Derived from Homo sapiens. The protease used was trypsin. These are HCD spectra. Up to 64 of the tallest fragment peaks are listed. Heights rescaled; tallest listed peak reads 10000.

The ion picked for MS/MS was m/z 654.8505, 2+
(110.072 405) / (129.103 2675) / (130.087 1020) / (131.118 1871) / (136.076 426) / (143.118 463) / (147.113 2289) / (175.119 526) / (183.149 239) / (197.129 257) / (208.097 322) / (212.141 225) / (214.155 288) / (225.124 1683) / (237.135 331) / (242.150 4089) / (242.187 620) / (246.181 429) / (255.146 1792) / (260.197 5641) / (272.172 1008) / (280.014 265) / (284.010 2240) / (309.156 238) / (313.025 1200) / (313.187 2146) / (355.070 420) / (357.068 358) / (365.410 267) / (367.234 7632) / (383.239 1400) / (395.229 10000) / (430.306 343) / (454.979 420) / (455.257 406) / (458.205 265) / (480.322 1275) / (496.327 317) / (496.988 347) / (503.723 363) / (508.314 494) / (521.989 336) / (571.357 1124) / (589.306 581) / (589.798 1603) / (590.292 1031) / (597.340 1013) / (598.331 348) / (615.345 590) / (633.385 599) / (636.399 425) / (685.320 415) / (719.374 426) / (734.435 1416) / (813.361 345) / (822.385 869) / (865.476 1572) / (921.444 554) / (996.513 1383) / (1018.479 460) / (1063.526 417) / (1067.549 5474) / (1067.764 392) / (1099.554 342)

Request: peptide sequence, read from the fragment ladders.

With a charge of 2+, the precursor at m/z 654.8505 amounts to 1307.686 Da as a neutral molecule.

With water plus a proton (19.018) as the starting point, the y ladder from the C-terminus reads:
y1 147.113: +128.095 = K
y2 246.181: +99.068 = V
y3 383.239: +137.058 = H
y4 496.327: +113.088 = L/I
y5 633.385: +137.058 = H
y6 734.435: +101.050 = T
y7 865.476: +131.041 = M
y8 996.513: +131.037 = M
y9 1067.549: +71.036 = A
Remaining mass between the last y ion and MH+: 241.14 = possibly L/I + Q (order not shown)

b series, N-terminal residue first, counted from a proton (1.007):
b2 242.150: +241.143 = possibly L/I + Q (order not shown)
b3 313.187: +71.037 = A
b(n) 1063.526: +750.339 = a gap, left open
From the last b ion to the whole peptide (MH+, less water): 227.16 = possibly A + R, or K + V (order not shown)

So far the sequence reads <241.143>AMMTHLHVK, with masses in place of the unread parts. Read L as L or I.

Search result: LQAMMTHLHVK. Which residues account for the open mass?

241.143: LQ, 241.143 by calculation
The peptide's calculated mass is 1307.684 Da.

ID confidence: 99%
Peak assignments: imm(H) = 110.072, y1-H2O = 129.103, y1-NH3 = 130.087, y1 = 147.113, a2 = 214.155, b2-NH3 = 225.124, b2 = 242.150, y2 = 246.181, b3 = 313.187, y3 = 383.239, y4 = 496.327, y10-H2O++ = 589.306, y10-NH3++ = 589.798, y5 = 633.385, y6 = 734.435, y7 = 865.476, y8 = 996.513, b9 = 1063.526, y9 = 1067.549